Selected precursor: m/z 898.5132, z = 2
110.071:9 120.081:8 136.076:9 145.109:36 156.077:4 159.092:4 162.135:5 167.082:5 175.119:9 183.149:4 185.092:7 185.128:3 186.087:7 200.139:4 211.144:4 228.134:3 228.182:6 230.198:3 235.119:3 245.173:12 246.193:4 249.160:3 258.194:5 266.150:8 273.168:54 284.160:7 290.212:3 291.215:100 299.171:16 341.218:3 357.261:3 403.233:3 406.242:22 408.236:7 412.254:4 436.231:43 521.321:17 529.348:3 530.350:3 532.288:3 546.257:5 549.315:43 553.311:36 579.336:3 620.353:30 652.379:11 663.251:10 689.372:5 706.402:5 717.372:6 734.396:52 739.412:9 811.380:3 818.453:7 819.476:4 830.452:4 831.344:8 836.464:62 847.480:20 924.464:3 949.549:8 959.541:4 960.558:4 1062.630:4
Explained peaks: 291.215 = y1; 836.464 = y6; 273.168 = b1; 734.396 = b5; 549.315 = b3; 436.231 = b2; 553.311 = y3; 145.109 = cleaved tag; 620.353 = b4; 406.242 = y2; 847.480 = b6; 521.321 = a3; 299.171 = int(LAN); 245.173 = a1; 652.379 = y4; 739.412 = y5; 136.076 = imm(Y); 949.549 = y7; 120.081 = imm(F); 266.150 = int(PSV-H2O); 185.092 = int(PS); 186.087 = int(AN); 284.160 = int(PSV); 818.453 = y6-H2O; 408.236 = a2; 717.372 = b5-NH3; 167.082 = int(PS-H2O); 706.402 = a5; 546.257 = int(PSVFD); 200.139 = int(NL-CO); 830.452 = b6-NH3; 183.149 = int(LP-CO); 211.144 = int(LP); 1062.630 = y8; 960.558 = b7; 412.254 = int(LANL); 185.128 = int(LA); 228.134 = int(NL); 341.218 = int(NLL); 532.288 = b3-NH3
Peptide: [iTRAQ4plex]-QYLANLLPSVFDK[iTRAQ4plex] 0.99
Mods: an iTRAQ 4-plex tag on the N-terminus and an iTRAQ 4-plex tag on K13 | Precursor mass error: -0.3 ppm | Residues whose order the peaks leave open: none

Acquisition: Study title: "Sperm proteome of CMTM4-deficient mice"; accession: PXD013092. Sample origin: Mus musculus. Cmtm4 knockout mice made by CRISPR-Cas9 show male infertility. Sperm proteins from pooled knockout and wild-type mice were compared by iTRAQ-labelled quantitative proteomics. Recorded for this sample: material: sperm; itraq mix: Cmtm4 knockout and wild type. Digest: trypsin. The peptides were measured on Q Exactive.